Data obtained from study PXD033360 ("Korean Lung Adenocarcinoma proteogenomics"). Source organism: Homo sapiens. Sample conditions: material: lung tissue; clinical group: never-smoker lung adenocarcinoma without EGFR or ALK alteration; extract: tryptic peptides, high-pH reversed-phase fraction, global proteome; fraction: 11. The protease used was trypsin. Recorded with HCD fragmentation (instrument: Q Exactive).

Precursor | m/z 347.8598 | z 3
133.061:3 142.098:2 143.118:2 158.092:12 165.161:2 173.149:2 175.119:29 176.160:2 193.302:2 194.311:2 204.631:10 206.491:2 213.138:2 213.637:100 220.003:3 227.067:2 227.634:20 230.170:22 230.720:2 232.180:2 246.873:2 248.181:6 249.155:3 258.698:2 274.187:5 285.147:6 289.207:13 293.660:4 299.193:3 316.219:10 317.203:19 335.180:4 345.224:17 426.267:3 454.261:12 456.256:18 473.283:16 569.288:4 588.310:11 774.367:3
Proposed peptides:
  (tmt)-SHDQAVR [confident, 99%]
PTMs: a TMT 6/10/11-plex tag on the N-terminus | Elemental formula: C40[13C]4H73N14[15N]O14 | Error: +0.9 ppm | Bond coverage: 6 of 6 | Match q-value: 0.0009 | Protein match: Leukotriene A-4 hydrolase (LTA4H, P09960) | Location: 581-587 | Taxon: Homo sapiens | Neutral mass: 1040.558 Da
Ions assigned: y1 = 175.119, y2 = 274.187, y3 = 345.224, y4 = 473.283, y5 = 588.310, b1 = 317.203, b2 = 454.261, b2^2+ = 227.634, b3 = 569.288, b3^2+ = 285.147, y1-NH3 = 158.092, y4-NH3 = 456.256, a1 = 289.207, a2 = 426.267, intact tag = 230.170